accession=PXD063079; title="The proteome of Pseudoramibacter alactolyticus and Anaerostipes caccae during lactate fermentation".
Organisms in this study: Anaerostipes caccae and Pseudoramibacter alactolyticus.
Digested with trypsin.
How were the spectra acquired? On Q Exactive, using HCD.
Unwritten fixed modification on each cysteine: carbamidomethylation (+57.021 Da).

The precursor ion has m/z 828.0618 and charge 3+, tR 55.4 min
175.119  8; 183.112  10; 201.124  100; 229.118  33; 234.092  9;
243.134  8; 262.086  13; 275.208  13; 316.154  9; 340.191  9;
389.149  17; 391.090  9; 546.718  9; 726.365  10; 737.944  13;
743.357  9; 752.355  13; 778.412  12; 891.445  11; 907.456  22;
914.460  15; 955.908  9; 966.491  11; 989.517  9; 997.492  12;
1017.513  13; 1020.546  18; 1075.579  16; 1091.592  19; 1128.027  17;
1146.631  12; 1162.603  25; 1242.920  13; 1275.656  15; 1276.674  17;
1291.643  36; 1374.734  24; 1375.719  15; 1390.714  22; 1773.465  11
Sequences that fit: {"DICTDCDLVVEAAIENM[Oxidation]EIKK": "90%"}
Mods: oxidation on M17 | Formula: C102H172N26O39S3 | Theoretical neutral mass: 2481.1437 Da | Matched intensity: 53% | Organism: Anaerostipes caccae | Measured neutral mass: 2481.164 Da
Explained peaks: 201.124 = a2 | 229.118 = b2 | 234.092 = int CT-CO | 243.134 = int IE | 262.086 = int CT | 275.208 = y2 | 389.149 = b3 | 391.090 = int DCD | 778.412 = y6 | 907.456 = y7 | 1020.546 = y8 | 1091.592 = y9 | 1162.603 = y10 | 1291.643 = y11 | 1390.714 = y12